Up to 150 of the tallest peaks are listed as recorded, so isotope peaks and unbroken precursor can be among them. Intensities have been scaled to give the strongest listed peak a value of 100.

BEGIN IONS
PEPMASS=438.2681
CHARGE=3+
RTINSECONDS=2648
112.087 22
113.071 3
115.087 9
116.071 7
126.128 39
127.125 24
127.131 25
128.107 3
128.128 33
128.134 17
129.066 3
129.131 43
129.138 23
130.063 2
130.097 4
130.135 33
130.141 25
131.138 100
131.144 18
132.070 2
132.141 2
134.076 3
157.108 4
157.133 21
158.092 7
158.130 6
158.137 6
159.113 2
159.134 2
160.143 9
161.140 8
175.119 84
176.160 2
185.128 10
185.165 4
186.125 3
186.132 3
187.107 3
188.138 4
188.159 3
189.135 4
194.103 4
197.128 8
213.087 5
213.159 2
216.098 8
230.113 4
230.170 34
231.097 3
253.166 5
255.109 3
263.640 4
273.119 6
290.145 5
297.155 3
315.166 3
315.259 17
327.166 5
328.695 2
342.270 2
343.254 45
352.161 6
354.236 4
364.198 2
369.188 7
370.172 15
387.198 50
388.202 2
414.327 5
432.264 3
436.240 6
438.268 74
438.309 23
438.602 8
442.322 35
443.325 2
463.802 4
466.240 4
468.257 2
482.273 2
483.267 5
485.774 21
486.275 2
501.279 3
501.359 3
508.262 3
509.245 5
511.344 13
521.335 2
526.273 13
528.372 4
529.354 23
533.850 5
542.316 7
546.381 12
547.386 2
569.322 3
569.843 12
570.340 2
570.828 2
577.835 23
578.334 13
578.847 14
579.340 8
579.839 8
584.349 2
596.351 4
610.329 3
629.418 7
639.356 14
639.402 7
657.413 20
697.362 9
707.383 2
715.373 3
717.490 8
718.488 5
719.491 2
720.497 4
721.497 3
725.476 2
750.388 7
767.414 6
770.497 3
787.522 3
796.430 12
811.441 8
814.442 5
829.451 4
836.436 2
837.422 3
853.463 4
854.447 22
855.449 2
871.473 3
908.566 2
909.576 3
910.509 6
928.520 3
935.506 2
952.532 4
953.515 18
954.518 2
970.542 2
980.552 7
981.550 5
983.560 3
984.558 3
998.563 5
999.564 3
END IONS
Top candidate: [TMT6plex]-IVSQIRPDR - 99%
Modified residues: a TMT 6/10/11-plex tag on the N-terminus | Calculated monoisotopic mass: 1311.7826 Da | Cleavages seen: 8 of 8 | Observed mass: 1311.782 Da | Residues the ladder does not order: none
Annotation:
ion	m/z
imm R-NH3	112.087
tag reporter	126.128
tag reporter	127.125
tag reporter	127.131
tag reporter	128.128
tag reporter	128.134
tag reporter	129.131
tag reporter	129.138
tag reporter	130.135
tag reporter	130.141
tag reporter	131.138
tag reporter	131.144
tag reporter iso1	132.141
y1-H2O	157.108
y1-NH3	158.092
VS-CO internal	159.113
y1	175.119
VS internal	187.107
y3^2+	194.103
PD internal	213.087
SQ internal	216.098
tag ion	230.170
y4-NH3^2+	263.640
y2-NH3	273.119
y2	290.145
VSQ-H2O internal	297.155
VSQ internal	315.166
a1	315.259
y5^2+	328.695
b1	343.254
y3-H2O	369.188
y3-NH3	370.172
y3	387.198
y3 iso1	388.202
a2	414.327
precursor-H2O^3+	432.264
y7^2+	436.240
precursor^3+	438.268
precursor^3+ iso1	438.602
b2	442.322
b2 iso1	443.325
b6^2+	463.802
IRPD internal	482.273
y8^2+	485.774
y8^2+ iso1	486.275
a3	501.359
b3-H2O	511.344
y4-NH3	526.273
b3	529.354
b8^2+	569.843
b8^2+ iso1	570.340
a4	629.418
y5-NH3	639.356
b4-H2O	639.402
b4	657.413
y6-NH3	767.414
b5	770.497
y7-H2O	853.463
y7-NH3	854.447
y7-NH3 iso1	855.449
y7	871.473
b6-NH3	909.576
y8-H2O	952.532
y8-NH3	953.515
y8-NH3 iso1	954.518
y8	970.542

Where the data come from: The sample was obtained from Drosophila melanogaster. The sample: material: embryos; time: 18-24 h after egg laying; extract: anti-HA immunoprecipitation; mixed conditions: BRWD3-HA IP and Oregon-R control IP, 3 replicates each. The digest was prepared with trypsin. Measured on Orbitrap Fusion (HCD).